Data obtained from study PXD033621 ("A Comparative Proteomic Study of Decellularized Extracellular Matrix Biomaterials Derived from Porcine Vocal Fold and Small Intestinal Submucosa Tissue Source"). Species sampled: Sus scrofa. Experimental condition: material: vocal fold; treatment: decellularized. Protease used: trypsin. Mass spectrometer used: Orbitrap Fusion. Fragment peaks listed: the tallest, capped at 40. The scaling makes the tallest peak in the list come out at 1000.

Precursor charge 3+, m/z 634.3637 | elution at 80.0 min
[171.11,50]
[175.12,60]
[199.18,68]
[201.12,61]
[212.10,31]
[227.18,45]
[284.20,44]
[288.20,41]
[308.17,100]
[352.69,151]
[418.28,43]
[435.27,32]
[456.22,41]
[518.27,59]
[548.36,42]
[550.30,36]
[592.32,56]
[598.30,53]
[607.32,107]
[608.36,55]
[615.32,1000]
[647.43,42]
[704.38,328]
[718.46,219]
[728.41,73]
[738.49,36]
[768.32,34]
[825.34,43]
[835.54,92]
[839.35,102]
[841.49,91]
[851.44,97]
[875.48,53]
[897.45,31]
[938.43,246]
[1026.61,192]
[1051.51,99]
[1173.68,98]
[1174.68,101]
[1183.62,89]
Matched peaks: 175.12 (y1 +R), 518.27 (y4 +NTQ), 615.32 (y5 +P), 308.17 (y5^2), 728.41 (y6 +L), 875.48 (y7 +F), 1183.62 (y10 +PPN), 592.32 (y10^2), 171.11 (b2 +VA), 284.20 (b3 +L), 647.43 (b6 +LIH), 718.46 (b7 +A), 1026.61 (b10 +PPN), 1173.68 (b11 +F), 598.30 (y5-NH3), 199.18 (LL-CO internal), 212.10 (PN internal), 227.18 (LL internal), 435.27 (LIHA internal), 456.22 (PPNF internal), 1174.68 (b11 iso1)
Interpretation: VALLIHAPPNFLPNTQR
Certainty: confident, 99%
Formula: C88H141N25O22 | Calculated monoisotopic mass: 1900.0683 Da | Error: +0.5 ppm | Bonds covered: 9 of 16 | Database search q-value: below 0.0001